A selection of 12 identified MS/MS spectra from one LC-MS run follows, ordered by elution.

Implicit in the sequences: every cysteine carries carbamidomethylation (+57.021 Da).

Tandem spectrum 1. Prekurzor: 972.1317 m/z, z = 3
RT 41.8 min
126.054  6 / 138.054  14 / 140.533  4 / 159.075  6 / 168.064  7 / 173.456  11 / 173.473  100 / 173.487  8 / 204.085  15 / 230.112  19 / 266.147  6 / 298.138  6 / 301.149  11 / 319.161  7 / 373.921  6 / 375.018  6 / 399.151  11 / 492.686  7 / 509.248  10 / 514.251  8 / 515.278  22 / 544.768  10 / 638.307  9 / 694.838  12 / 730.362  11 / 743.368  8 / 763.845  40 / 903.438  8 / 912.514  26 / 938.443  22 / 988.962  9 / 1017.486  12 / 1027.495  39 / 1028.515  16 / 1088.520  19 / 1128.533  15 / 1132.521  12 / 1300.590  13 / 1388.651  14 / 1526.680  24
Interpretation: SAAAPPKEDAPPANAPEGDTPAEGSAPVGDK [probable, 90%]
Peak assignments: y3+ (319.16), y5+ (515.28), y8+ (730.36), y11+ (1027.50), y11++ (514.25), y12+ (1128.53), y14+ (1300.59), y16+ (1526.68), y16++ (763.85), y21++ (988.96), b2+ (159.08), b3+ (230.11), b4+ (301.15), b10+ (938.44), b15+ (1388.65), b15++ (694.84), b16++ (743.37), b11-H2O+ (1017.49), b11-H2O++ (509.25), int APP (266.15), int APE (298.14), int PPKEDA (638.31)

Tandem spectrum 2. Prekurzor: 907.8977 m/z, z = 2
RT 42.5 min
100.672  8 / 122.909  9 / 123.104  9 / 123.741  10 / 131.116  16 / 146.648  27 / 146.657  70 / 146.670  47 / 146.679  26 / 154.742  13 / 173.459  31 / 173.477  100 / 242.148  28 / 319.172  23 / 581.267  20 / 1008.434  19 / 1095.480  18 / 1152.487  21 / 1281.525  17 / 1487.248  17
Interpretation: LQYEEGSSEEGGCITR [probable, 90%]
Peak assignments: y9+ (1008.43), y10+ (1095.48), y11+ (1152.49), y12+ (1281.53), b2+ (242.15)

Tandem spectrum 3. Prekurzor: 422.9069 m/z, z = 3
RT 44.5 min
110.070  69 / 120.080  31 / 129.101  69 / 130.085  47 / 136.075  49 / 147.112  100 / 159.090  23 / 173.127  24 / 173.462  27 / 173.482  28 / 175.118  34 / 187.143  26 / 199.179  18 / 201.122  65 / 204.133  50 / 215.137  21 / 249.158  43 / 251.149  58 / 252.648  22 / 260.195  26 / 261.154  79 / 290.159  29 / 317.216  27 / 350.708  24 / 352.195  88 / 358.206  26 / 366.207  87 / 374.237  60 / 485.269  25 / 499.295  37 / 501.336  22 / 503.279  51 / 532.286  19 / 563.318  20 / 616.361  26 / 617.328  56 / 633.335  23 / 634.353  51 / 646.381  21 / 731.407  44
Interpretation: HLTPTTLELGGK [secure, 99%]
Peak assignments: y1+ (147.11), y2+ (204.13), y3+ (261.15), y4+ (374.24), y5+ (503.28), y6+ (616.36), b2+ (251.15), b3+ (352.20), b10++ (532.29), y1-H2O+ (129.10), y1-NH3+ (130.09), y5-H2O+ (485.27), b6-H2O+ (633.34), int LT-CO (187.14), int LT (215.14), H immonium (110.07)

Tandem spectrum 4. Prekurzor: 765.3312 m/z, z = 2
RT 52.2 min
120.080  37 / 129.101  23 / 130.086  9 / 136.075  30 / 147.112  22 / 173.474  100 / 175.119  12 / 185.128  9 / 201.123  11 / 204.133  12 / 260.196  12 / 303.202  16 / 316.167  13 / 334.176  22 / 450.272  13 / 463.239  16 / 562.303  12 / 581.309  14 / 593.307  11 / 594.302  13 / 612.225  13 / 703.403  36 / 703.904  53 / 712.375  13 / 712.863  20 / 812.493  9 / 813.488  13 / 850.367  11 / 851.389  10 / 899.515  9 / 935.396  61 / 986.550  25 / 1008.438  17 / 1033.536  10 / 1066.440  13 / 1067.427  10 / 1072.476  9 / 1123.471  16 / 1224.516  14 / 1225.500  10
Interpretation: SAFTDGTCEDLTGR [probable, 90%]
Peak assignments: y1+ (175.12), y7+ (850.37), y9+ (1008.44), y10+ (1123.47), y11+ (1224.52), F immonium (120.08)

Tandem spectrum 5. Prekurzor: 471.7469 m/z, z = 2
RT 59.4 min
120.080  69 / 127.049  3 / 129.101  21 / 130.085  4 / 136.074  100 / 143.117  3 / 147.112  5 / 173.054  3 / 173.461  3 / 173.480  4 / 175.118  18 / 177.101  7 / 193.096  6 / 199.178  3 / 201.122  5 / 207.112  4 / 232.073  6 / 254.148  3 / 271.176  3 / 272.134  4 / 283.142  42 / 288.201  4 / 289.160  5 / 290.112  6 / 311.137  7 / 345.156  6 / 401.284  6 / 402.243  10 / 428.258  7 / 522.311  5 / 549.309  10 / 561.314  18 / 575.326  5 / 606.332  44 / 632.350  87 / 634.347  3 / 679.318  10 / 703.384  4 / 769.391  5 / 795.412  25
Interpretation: FYACLLR [secure, 99%]
Peak assignments: y1+ (175.12), y2+ (288.20), y3+ (401.28), y4+ (561.31), y5+ (632.35), y6+ (795.41), b2+ (311.14), y2-NH3+ (271.18), a2+ (283.14), int AC (232.07), int ACL (345.16), F immonium (120.08), Y immonium (136.07)

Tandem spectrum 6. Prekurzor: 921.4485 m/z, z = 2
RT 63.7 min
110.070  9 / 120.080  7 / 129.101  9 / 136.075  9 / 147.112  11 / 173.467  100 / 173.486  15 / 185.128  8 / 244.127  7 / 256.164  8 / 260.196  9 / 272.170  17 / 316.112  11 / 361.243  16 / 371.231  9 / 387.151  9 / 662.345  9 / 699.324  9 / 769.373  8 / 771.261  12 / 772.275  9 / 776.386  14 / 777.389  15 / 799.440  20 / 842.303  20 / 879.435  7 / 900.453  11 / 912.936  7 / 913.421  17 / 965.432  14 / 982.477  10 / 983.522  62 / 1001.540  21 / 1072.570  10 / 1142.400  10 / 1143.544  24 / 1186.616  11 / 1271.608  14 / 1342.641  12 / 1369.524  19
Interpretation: LDEAAAQCPSPPSFVPR [probable, 90%]
Peak assignments: y2+ (272.17), y7+ (799.44), y9+ (983.52), y10+ (1143.54), y11+ (1271.61), y12+ (1342.64), b7+ (699.32), int DEA (316.11), F immonium (120.08)

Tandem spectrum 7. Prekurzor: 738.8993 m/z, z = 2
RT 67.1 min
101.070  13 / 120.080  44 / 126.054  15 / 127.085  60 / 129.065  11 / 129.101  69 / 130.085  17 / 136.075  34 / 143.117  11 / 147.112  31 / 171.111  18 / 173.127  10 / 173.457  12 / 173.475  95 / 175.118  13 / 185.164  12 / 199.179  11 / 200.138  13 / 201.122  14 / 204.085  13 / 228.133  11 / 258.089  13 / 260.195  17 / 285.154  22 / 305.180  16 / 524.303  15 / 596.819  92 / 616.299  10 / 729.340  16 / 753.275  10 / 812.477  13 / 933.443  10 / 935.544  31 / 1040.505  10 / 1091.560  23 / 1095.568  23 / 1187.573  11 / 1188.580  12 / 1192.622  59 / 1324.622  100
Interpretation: IGNPCGLQITYLK [secure, 99%]
Peak assignments: y1+ (147.11), y2+ (260.20), y4+ (524.30), y8+ (935.54), y9+ (1095.57), y10+ (1192.62), y10++ (596.82), b2+ (171.11), b3+ (285.15), y1-H2O+ (129.10), y1-NH3+ (130.09), a2+ (143.12), Q immonium (101.07), Y immonium (136.08)

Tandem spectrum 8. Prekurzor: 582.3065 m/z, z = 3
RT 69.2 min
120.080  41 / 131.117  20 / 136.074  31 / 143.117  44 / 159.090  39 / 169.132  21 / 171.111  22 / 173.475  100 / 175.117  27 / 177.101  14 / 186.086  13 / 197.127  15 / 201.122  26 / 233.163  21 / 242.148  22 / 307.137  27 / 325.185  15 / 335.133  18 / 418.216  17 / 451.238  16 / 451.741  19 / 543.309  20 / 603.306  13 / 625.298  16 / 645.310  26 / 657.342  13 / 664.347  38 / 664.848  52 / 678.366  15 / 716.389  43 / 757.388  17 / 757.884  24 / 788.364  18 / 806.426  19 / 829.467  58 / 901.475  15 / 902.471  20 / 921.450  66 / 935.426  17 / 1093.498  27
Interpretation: GLATIPVSAFYSPEHR [secure, 99%]
Peak assignments: y1+ (175.12), y5+ (625.30), y6+ (788.36), y7+ (935.43), y9+ (1093.50), y11++ (645.31), b2+ (171.11), b3+ (242.15), b4-H2O+ (325.19), a2+ (143.12), F immonium (120.08), Y immonium (136.07)

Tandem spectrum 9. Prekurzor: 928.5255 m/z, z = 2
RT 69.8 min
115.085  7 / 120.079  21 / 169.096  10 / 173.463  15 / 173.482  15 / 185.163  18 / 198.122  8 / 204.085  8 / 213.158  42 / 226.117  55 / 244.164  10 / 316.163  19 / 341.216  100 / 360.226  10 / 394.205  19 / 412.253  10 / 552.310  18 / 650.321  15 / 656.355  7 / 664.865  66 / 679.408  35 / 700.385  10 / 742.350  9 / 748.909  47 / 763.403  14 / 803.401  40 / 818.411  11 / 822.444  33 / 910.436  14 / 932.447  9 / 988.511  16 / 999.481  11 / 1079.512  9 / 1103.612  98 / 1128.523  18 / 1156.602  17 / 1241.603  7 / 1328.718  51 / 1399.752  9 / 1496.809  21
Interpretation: VLFPAPQPNNVPVAAPPK [secure, 99%]
Peak assignments: y2+ (244.16), y3+ (341.22), y4+ (412.25), y7+ (679.41), y11+ (1103.61), y11++ (552.31), y13+ (1328.72), y13++ (664.87), y14+ (1399.75), y14++ (700.39), y15+ (1496.81), y15++ (748.91), y16++ (822.44), b2+ (213.16), b3+ (360.23), y13-NH3++ (656.36), a2+ (185.16), int PA (169.10), int PQ-CO (198.12), int PQ (226.12), int FPA (316.16), int PAPQ (394.21), int PQPNNV (650.32), F immonium (120.08)
Likely also present: AYHEQLSVAEITNSCFEPSNQMVK, 3+, precursor 928.10. Ions: b6+ (742.35), y7+ (803.40), y8+ (932.45), b9+ (999.48), y9+ (1079.51), b10+ (1128.52), b11+ (1241.60)

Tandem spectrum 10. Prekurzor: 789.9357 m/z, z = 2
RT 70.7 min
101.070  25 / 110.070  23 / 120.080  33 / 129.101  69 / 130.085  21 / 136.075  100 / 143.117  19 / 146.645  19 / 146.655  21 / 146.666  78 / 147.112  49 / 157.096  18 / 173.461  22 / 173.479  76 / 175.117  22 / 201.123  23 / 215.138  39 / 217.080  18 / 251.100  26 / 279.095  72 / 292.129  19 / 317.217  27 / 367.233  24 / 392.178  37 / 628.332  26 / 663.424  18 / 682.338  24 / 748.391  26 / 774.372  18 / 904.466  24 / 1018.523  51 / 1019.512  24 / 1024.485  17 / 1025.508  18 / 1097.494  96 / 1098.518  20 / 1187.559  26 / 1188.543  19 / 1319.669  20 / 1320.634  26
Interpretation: YRLELTQNPFGLK [probable, 90%]
Peak assignments: y1+ (147.11), y3+ (317.22), b8+ (1018.52), b11+ (1319.67), y1-H2O+ (129.10), y1-NH3+ (130.09), Q immonium (101.07), F immonium (120.08), Y immonium (136.08)

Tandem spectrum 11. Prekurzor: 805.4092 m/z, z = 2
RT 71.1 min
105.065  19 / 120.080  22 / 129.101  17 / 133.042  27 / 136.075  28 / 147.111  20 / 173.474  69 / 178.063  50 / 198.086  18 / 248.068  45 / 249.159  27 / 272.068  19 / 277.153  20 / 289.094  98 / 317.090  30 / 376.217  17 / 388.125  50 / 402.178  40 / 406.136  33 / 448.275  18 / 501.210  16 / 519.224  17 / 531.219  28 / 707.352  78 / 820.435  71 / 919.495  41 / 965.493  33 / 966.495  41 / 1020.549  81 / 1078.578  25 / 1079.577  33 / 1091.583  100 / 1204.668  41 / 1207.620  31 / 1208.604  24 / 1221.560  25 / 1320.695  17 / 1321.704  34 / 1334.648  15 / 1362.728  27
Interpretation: SCSALATVLGSDTSLK [secure, 99%]
Peak assignments: y1+ (147.11), y4+ (448.28), y7+ (707.35), y8+ (820.44), y9+ (919.50), y10+ (1020.55), y11+ (1091.58), y12+ (1204.67), y14+ (1362.73), b2+ (248.07), b4+ (406.14), b5+ (519.22), y1-H2O+ (129.10), b3-H2O+ (317.09), b4-H2O+ (388.13), b5-H2O+ (501.21), C(cam) immonium (133.04)
Likely also present: CQLEINFNTLQTK, 2+, precursor 804.91. Ions: b2+ (289.09), y3+ (376.22), b3+ (402.18), b4+ (531.22), y8+ (965.49), y9+ (1078.58), y10+ (1207.62)

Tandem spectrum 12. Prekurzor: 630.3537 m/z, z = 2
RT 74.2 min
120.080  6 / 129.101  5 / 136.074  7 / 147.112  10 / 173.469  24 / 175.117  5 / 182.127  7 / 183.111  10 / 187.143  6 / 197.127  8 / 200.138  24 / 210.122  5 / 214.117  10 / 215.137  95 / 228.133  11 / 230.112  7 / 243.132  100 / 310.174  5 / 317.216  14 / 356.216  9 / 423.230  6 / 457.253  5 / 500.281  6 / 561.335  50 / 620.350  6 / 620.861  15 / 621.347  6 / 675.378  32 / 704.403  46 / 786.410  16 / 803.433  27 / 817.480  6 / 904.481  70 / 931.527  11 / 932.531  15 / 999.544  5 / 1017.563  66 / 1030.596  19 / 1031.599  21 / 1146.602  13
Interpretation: LELTQNPFGLK [secure, 99%]
Peak assignments: y1+ (147.11), y3+ (317.22), y5+ (561.34), y6+ (675.38), y7+ (803.43), y8+ (904.48), y9+ (1017.56), y10+ (1146.60), b2+ (243.13), b3+ (356.22), y1-H2O+ (129.10), y7-NH3+ (786.41), y9-H2O++ (500.28), a2+ (215.14), p-H2O++ (621.35), int TQ (230.11), F immonium (120.08)

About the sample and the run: Taxonomy: Labeo rohita. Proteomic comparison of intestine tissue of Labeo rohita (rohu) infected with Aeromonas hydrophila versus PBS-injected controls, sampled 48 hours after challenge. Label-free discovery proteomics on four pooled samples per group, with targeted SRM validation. Conditions of this sample: material: intestine tissue; treatment: vehicle (PBS injection); time: 48 hours post infection. Proteolysis: trypsin. Instrument used: Orbitrap Fusion. Fragmentation used: HCD.